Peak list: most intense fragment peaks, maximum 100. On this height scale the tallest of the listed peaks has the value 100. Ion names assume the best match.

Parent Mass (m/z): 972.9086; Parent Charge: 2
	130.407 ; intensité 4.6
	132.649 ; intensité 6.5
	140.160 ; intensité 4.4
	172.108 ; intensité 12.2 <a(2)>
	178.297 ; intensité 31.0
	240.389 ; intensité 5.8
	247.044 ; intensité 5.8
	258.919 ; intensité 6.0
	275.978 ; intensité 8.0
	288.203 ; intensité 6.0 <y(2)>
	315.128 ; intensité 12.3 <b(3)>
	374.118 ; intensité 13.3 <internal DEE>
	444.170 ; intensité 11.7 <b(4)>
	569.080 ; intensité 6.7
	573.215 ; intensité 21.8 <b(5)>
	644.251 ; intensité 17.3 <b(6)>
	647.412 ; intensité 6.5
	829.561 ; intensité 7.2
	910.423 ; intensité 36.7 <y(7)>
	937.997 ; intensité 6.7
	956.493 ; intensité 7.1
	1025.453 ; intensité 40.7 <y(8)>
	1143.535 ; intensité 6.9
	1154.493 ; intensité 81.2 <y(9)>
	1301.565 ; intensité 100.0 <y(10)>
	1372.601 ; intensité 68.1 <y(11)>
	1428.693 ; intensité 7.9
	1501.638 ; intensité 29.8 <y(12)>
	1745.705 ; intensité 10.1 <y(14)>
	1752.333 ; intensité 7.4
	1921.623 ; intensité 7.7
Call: (cam)-AADEEAFEDNSEEYIR
Confidence: 0.70

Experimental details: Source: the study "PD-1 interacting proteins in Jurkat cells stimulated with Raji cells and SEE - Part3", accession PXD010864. The biological material was derived from Homo sapiens. Affinity purification-mass spectrometry of Twin-Strep-tagged PD-1 expressed in Jurkat T cells to define the PD-1 interactome after contact with Raji B cells, with or without PD-L1 and the superantigen SEE. Cells were lysed before or 2 and 5 min after contact, with untagged PD-1 Jurkat cells as specificity controls, in three biological replicates. The runs here are peak lists from data-dependent runs used for spectral library building. Experimental condition: strain: Jurkat T cells with Raji B cells; material: cell lysate; extract: Strep-Tactin affinity purification of PD-1 complexes. Cleavage enzyme: trypsin. Analysis was carried out on Orbitrap Fusion Lumos. The peak lists were processed by MaxQuant, which moves fragments of known charge to their 1+ m/z.